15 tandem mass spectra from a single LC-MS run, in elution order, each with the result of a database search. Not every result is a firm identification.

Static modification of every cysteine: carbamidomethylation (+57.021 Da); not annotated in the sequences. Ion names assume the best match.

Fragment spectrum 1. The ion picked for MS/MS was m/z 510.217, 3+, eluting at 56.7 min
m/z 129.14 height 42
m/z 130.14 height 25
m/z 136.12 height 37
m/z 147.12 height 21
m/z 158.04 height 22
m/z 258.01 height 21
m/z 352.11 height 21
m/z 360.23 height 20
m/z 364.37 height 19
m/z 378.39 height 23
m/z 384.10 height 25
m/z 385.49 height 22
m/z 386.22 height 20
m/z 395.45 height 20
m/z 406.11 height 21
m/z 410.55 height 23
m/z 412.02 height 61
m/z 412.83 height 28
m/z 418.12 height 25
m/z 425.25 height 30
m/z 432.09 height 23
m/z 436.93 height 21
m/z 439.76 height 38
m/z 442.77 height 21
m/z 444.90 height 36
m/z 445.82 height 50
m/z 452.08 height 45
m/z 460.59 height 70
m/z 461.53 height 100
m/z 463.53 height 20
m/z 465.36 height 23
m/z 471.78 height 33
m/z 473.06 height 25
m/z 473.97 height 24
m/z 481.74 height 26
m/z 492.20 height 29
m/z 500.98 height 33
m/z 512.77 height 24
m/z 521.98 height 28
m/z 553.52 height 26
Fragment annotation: none
Best hit: no peptide assigned

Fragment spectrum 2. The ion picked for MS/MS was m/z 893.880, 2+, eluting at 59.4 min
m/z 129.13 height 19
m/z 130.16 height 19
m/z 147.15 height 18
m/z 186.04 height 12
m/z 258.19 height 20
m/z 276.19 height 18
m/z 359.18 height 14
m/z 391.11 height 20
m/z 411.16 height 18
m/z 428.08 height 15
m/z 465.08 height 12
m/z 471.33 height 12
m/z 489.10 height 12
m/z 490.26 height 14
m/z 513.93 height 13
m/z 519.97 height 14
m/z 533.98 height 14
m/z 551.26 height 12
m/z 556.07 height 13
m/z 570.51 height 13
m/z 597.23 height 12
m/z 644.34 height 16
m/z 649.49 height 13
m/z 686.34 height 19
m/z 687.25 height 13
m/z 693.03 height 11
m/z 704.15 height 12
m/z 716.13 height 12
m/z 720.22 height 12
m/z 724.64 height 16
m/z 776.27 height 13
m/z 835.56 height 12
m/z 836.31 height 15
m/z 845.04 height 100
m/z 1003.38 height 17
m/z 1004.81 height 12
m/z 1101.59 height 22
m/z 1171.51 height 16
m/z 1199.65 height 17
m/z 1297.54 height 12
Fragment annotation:
y1 +K 147.15
y2 +E 276.19
y3 +D 391.11
y4 +V 490.26
y6 +PV 686.34
b3 +SRD 359.18
b11 1297.54
y1-H2O 129.13
y2-H2O 258.19
b4-H3PO4 428.08
b6-H3PO4 644.34
b9-H3PO4 1003.38
b11-H3PO4 1199.65
precursor-H3PO4++ 845.04
Best hit: SRDS[+79.9663]ESTEEPVVDEK
Estimated confidence: possible
Close rivals: SRDSES[+79.9663]TEEPVVDEK [unlikely]; SRDSEST[+79.9663]EEPVVDEK [unlikely]
Protein match: ATP-dependent RNA helicase HAS1 (HAS1, Q03532)

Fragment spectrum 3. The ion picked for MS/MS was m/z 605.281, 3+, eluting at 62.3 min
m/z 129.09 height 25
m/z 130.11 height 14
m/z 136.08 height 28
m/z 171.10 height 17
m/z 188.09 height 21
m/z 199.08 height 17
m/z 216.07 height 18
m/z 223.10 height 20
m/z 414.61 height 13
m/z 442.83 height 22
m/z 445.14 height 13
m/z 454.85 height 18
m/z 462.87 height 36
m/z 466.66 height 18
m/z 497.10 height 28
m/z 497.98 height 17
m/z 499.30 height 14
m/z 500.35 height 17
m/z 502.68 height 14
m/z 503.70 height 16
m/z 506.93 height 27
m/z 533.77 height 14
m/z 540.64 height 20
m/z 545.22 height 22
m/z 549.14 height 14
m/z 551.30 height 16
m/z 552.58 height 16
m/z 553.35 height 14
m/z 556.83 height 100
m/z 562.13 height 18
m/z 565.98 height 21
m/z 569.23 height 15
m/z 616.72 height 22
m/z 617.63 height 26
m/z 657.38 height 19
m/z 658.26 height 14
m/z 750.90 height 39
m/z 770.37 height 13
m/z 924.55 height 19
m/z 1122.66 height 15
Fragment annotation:
y5 657.38
y6 +L 770.37
y7++ +G 414.61
y8 +P 924.55
y8++ 462.87
y13+++ 533.77
b2 +NT 216.07
y1-H2O 129.09
y10-H3PO4 1122.66
y13-H3PO4++ 750.90
b2-NH3 199.08
b8-H3PO4++ 445.14
a2 188.09
immonium Y 136.08
Best hit: NTSYQES[+79.9663]PGLQERPK
Estimated confidence: probable
PTMs: phosphorylation on S7; Formula: C73H117N22O30P; Calculated monoisotopic mass: 1812.8044 Da; Protein match: Chaotic nuclear migration protein 67 (CNM67, P53865)

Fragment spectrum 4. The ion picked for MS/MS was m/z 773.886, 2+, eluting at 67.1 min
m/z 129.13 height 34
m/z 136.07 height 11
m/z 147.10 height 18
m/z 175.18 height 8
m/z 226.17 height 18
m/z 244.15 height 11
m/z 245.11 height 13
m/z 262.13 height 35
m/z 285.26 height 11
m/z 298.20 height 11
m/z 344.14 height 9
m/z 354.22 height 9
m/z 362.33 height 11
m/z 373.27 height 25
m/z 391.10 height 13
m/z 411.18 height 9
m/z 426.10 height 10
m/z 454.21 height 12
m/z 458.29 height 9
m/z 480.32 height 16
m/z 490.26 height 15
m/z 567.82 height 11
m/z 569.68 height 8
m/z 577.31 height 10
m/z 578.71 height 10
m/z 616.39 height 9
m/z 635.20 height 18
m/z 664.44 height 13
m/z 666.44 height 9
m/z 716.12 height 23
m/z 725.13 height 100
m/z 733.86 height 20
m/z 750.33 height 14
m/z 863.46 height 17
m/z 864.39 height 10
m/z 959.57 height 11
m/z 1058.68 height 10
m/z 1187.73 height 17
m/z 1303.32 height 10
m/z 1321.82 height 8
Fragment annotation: none
Best hit: none found

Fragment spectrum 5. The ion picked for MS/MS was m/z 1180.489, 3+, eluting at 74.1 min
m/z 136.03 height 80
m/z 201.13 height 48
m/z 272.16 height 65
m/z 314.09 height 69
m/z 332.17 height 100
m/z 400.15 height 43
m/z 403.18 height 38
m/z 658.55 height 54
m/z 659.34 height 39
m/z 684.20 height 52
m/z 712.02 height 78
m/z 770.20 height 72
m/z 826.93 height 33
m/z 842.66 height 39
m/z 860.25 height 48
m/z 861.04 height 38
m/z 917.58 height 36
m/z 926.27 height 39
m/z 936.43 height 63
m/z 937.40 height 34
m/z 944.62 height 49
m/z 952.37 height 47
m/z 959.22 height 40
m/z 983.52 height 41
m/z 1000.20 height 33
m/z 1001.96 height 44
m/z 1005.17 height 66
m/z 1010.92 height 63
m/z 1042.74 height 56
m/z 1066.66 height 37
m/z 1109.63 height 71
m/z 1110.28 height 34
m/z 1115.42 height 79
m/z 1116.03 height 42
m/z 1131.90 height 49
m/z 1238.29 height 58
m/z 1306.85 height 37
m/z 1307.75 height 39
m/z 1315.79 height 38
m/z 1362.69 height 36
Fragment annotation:
y2 +PR 272.16
y3 +K 400.15
y5 +EE 658.55
y7 +YD 936.43
b2 +EA 201.13
b3 +M 332.17
b4 +A 403.18
b9 983.52
b17++ 1001.96
b21++ 1238.29
immonium Y 136.03
y7 M+1 937.40
Best hit: EAMAISEHNVKDDS[+79.9663]DLS[+79.9663]DKDNEYDEEKPR
Estimated confidence: possible
Close rivals: EAMAIS[+79.9663]EHNVKDDSDLS[+79.9663]DKDNEYDEEKPR [unlikely]; EAMAIS[+79.9663]EHNVKDDS[+79.9663]DLSDKDNEYDEEKPR [unlikely]
Protein match: RNA polymerase-associated protein CTR9 (CTR9, P89105)

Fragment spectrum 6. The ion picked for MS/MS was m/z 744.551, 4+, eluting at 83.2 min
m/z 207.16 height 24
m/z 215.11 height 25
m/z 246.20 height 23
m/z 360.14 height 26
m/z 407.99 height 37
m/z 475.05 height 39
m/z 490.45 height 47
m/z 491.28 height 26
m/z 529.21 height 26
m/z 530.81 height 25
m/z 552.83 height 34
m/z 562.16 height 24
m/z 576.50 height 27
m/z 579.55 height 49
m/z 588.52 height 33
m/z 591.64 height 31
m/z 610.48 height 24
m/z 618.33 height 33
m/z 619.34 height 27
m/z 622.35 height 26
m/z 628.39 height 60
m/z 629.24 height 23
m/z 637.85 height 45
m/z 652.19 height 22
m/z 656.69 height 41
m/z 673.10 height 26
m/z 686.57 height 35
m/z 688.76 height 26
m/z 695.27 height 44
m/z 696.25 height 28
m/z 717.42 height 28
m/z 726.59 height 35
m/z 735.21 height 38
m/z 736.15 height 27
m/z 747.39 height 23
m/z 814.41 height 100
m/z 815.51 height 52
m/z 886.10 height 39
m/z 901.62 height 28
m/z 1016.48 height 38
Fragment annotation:
y2 +AR 246.20
y5 +NEE 618.33
y6 +V 717.42
y7 +P 814.41
y8 +S 901.62
y9 +D 1016.48
b10-H3PO4++ 530.81
b11-H3PO4++ 588.52
b13-H3PO4++ 695.27
b19-H3PO4+++ or y12++ 688.76
y7 M+1 815.51
Best hit: ES[+79.9663]VHNHSDGDDVDIPM[+15.9949]DDSPVNEEAR
Estimated confidence: possible
Close rivals: ESVHNHS[+79.9663]DGDDVDIPM[+15.9949]DDSPVNEEAR [possible]
Protein match: Serine/arginine (SR)-type shuttling mRNA binding protein HRB1 (HRB1, P38922)

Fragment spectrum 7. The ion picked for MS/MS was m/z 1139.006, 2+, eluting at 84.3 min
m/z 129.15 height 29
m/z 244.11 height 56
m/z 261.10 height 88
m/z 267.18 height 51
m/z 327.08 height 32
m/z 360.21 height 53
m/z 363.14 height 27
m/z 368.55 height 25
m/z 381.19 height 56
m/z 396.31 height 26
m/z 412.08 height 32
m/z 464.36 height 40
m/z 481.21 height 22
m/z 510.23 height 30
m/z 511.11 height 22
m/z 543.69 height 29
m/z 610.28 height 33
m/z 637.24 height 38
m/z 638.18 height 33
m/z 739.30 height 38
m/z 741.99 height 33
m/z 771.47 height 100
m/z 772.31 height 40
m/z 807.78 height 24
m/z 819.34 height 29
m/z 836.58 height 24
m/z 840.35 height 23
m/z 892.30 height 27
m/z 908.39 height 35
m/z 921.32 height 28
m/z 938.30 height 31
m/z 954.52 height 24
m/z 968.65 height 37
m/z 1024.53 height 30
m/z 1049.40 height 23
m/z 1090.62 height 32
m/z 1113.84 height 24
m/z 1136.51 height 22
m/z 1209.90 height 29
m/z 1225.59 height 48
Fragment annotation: none
Best hit: unknown

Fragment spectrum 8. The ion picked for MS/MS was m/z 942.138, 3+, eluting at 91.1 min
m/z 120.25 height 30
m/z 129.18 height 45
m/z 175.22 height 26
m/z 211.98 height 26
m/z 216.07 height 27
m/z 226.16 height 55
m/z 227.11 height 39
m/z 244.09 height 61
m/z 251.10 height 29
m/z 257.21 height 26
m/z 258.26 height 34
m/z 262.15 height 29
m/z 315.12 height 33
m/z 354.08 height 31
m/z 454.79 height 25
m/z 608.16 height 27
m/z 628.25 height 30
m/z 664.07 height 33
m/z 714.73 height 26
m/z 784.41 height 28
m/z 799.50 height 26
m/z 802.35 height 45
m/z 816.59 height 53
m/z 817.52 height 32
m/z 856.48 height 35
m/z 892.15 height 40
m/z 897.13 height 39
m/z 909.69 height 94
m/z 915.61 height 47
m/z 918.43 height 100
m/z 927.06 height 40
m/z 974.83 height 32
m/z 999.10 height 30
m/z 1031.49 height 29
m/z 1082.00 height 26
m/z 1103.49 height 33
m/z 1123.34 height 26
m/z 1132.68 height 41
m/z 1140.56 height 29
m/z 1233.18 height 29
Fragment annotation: none
Best hit: unidentified

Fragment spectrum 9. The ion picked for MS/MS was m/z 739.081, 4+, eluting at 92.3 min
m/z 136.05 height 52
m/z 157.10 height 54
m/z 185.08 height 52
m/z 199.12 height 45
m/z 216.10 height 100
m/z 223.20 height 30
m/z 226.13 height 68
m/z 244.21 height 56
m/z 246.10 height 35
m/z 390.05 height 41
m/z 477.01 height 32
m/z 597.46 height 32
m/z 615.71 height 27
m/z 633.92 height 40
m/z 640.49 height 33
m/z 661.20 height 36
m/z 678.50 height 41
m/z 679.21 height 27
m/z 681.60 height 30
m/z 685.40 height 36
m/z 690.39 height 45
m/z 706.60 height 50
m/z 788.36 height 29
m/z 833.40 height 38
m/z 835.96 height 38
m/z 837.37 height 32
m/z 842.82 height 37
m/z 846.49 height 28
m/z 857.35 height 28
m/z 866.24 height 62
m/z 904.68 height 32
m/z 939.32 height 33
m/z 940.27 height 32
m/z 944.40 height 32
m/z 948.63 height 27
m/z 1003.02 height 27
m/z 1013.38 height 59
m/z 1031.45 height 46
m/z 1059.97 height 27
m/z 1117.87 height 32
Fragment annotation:
y3 +TNR 390.05
y10++ 633.92
y14++ 835.96
y15++ +H 904.68
y19++ 1117.87
y20+++ +E 788.36
y21+++ +Y 842.82
b2 +NE 244.21
b7 833.40
y1-H2O 157.10
y7-H2O 857.35
b2-H2O 226.13
a2 216.10
y8-H3PO4 or b8-NH3 944.40
immonium Y 136.05
Best hit: NEPSYELQNAHSGLFHSS[+79.9663]NEELTNR
Estimated confidence: likely
Close rivals: NEPSYELQNAHSGLFHS[+79.9663]SNEELTNR [unlikely]; NEPSYELQNAHSGLFHSSNEELT[+79.9663]NR [unlikely]
Protein match: Chitin synthase 1 (CHS1, P08004)

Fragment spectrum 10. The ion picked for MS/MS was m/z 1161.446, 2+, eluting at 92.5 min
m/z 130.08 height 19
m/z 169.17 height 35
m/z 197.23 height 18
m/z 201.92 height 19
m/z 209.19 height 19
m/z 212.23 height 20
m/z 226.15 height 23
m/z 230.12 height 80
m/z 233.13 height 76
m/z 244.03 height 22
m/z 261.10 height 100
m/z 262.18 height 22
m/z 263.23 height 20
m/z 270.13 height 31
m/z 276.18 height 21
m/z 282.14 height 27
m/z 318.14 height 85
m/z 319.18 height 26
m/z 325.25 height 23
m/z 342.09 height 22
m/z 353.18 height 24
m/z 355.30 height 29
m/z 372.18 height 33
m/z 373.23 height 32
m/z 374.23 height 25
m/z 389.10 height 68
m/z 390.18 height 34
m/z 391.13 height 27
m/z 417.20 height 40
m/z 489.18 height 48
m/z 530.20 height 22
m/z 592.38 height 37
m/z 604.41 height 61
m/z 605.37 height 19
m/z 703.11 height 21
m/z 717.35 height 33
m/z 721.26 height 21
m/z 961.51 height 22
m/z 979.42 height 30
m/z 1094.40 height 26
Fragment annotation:
y4 489.18
y5 +D 604.41
y6 +I 717.35
y8 +DE 961.51
b2 +DN 230.12
y1-NH3 130.08
y2-H2O 244.03
b2-H2O 212.23
a2 201.92
y5 M+1 605.37
Best hit: DNVGNS[+79.9663]SDTEDM[+15.9949]DEIDVQDK
Estimated confidence: unlikely
Close rivals: DNVGNSS[+79.9663]DTEDM[+15.9949]DEIDVQDK [unlikely]; DNVGNSSDT[+79.9663]EDM[+15.9949]DEIDVQDK [unlikely]
Protein match: Nucleus-vacuole junction protein 2 (NVJ2, Q06833)

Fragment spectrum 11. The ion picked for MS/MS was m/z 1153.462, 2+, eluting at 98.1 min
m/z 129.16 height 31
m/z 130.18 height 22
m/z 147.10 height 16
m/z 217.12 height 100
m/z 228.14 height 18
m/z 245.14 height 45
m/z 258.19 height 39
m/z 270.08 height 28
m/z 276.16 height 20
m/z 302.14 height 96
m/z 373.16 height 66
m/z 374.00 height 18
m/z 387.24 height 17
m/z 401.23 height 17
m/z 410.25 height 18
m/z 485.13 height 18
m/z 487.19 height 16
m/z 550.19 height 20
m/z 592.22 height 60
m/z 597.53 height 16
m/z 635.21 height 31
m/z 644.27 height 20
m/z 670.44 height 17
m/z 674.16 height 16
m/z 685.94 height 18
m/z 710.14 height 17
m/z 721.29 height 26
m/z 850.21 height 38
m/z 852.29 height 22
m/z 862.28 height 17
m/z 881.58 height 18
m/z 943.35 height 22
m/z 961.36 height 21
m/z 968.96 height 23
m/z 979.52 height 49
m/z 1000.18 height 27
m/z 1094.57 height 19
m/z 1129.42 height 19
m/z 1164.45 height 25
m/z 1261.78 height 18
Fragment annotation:
y1 +K 147.10
y2 +E 276.16
y5 +SND 592.22
y6 +E 721.29
y7 +E 850.21
y8 +E 979.52
y9 +D 1094.57
b2 +MI 245.14
b3 +G 302.14
b4 +V 401.23
y1-H2O 129.16
y2-H2O 258.19
y4-H2O 487.19
y8-H2O 961.36
y10-NH3 1164.45
b2-NH3 228.14
a2 217.12
y3-H2O or a4 373.16
Best hit: MIGVLNNSS[+79.9663]ESDEEESNDEK
Estimated confidence: possible
Close rivals: MIGVLNNS[+79.9663]SESDEEESNDEK [unlikely]; MIGVLNNSSES[+79.9663]DEEESNDEK [unlikely]
Protein match: 26S proteasome regulatory subunit RPN13 (RPN13, O13563)

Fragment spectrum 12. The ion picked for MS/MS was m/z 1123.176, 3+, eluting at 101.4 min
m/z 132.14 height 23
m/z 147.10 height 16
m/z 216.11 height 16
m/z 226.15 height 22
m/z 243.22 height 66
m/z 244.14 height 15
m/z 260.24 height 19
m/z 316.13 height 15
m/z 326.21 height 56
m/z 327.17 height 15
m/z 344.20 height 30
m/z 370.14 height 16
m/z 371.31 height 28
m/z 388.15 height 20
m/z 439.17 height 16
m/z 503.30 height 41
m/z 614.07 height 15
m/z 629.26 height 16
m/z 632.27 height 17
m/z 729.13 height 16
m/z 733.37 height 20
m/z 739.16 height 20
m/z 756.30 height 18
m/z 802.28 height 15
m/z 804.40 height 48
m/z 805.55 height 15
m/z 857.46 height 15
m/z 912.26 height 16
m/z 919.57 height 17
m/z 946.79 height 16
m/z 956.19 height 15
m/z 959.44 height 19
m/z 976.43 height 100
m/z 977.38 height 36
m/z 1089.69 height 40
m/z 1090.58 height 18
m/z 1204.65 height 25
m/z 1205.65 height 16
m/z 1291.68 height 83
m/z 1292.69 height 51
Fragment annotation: none
Best hit: no peptide assigned

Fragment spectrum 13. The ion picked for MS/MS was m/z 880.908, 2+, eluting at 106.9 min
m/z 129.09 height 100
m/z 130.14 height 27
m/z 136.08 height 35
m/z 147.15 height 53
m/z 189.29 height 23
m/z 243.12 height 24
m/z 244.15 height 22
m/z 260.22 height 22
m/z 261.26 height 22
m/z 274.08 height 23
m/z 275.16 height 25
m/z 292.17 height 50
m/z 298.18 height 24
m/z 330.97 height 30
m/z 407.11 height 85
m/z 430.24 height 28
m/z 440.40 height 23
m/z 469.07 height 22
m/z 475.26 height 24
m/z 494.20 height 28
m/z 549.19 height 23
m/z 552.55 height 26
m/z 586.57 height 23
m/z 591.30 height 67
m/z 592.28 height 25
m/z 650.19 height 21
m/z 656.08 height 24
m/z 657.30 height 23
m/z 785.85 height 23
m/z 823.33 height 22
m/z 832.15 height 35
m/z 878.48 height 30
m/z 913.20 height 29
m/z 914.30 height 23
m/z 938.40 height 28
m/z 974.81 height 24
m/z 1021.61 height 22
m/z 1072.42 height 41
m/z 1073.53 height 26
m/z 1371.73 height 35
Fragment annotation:
y1 +K 147.15
y3 +PY 407.11
y4 +S 494.20
y5 +P 591.30
y8 +SSL 878.48
b2 +KY 292.17
y1-H2O 129.09
y12-H3PO4 1371.73
b2-H2O 274.08
b2-NH3 275.16
b9-H3PO4 1072.42
precursor-H3PO4++ 832.15
immonium Y 136.08
y5 M+1 592.28
b9-H3PO4 M+1 1073.53
Best hit: KYS[+79.9663]FNYSSLPSPYK
Estimated confidence: likely
Close rivals: KYSFNYSS[+79.9663]LPSPYK [unlikely]; KYSFNYS[+79.9663]SLPSPYK [unlikely]
Protein match: Nucleoporin NUP60 (NUP60, P39705)

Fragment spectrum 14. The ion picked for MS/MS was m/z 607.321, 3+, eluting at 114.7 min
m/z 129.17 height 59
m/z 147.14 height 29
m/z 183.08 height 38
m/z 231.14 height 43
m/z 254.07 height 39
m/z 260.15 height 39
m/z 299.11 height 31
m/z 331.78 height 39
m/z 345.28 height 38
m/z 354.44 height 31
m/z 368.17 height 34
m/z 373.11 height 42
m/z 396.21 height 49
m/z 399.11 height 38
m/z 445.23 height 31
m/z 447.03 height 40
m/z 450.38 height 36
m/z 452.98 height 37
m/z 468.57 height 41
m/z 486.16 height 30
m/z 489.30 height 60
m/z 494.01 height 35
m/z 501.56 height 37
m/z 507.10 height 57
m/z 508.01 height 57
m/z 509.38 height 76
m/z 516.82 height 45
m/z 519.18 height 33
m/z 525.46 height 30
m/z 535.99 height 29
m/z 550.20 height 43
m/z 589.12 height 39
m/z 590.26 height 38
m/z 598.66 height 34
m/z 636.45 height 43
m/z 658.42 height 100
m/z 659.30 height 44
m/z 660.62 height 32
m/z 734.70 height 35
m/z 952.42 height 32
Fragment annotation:
y1 +K 147.14
y2 +L 260.15
y3 +L 373.11
y4 +I 486.16
y6 +GD 658.42
b2 +RP 254.07
b8++ 468.57
b9++ +N 525.46
a1 or y1-H2O 129.17
y6 M+1 659.30
Best hit: RPLS[+79.9663]AESNNIGDILLK
Estimated confidence: probable
Close rivals: RPLSAES[+79.9663]NNIGDILLK [unlikely]
PTMs: phosphorylation on S4; Formula: C75H131N22O28P; Calculated monoisotopic mass: 1818.9241 Da; Protein match: Serine/threonine-protein kinase STE11 (STE11, P23561)

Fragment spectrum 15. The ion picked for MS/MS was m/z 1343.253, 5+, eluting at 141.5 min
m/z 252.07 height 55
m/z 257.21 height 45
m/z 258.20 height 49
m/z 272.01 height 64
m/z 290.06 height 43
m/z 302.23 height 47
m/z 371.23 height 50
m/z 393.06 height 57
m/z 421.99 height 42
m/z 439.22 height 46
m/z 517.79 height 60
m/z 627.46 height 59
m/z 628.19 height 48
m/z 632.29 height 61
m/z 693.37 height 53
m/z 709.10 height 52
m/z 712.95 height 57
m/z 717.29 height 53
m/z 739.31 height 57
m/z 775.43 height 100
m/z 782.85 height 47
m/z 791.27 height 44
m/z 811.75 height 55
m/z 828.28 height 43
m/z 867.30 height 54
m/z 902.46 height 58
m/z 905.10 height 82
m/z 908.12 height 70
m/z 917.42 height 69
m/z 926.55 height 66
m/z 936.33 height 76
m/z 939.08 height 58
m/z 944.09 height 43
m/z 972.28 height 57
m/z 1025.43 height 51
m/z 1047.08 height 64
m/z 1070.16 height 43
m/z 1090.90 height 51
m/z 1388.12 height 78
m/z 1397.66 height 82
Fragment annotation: none
Best hit: no confident match

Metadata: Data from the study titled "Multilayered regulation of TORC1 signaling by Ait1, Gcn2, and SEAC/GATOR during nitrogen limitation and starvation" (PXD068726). The origin of the sample is Saccharomyces cerevisiae. The study examines how the TORC1 regulators Ait1, Gcn2 and SEAC/GATOR tune TORC1 signalling in budding yeast as cells shift from glutamine to proline medium and then to complete nitrogen starvation. Phosphoproteomics, with total protein measured from the enrichment flow-through, is compared across mutant strains and nitrogen conditions. The protease here was trypsin. Analysis was carried out on Orbitrap Fusion Lumos. The fragment scans are low resolution (about ±0.5 m/z).